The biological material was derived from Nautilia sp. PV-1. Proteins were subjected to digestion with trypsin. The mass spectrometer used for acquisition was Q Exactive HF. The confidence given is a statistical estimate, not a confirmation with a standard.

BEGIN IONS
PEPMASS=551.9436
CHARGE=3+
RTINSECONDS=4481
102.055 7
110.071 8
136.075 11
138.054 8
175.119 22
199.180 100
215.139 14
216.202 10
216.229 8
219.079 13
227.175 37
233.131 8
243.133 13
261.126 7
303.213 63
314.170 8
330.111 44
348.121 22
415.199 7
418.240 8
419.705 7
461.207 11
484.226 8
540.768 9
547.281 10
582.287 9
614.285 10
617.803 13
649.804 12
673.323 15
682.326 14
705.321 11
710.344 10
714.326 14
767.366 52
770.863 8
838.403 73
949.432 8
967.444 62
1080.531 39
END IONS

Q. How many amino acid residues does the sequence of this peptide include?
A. 14 amino acid residues.

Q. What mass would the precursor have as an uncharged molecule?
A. The expression (m/z − 1.00728) × 3 evaluates to 1652.809 Da.

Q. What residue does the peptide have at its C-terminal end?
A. Arginine, R.

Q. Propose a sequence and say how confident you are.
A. LLEAM[+15.9949]IEAGYEDKR
Confidence: 99%

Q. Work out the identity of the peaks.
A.
mz,ion
102.055,E immonium
136.075,Y immonium
175.119,y1
199.180,a2
215.139,LE-CO internal
219.079,AM[+15.9949] internal
227.175,b2
233.131,M[+15.9949]I-CO internal
243.133,LE internal
261.126,M[+15.9949]I internal
303.213,y2
314.170,LEA internal
330.111,EAM[+15.9949]-H2O internal
348.121,EAM[+15.9949] internal
418.240,y3
419.705,y7²⁺
461.207,LEAM[+15.9949] internal
484.226,y8²⁺
540.768,y9²⁺
547.281,y4
582.287,y10-CH4SO²⁺
614.285,y10²⁺
617.803,y11-CH4SO²⁺
649.804,y11²⁺
682.326,y12-CH4SO²⁺
705.321,y12-H2O²⁺
710.344,y5
714.326,y12²⁺
767.366,y6
770.863,y13²⁺
838.403,y7
949.432,y8-H2O
967.444,y8
1080.531,y9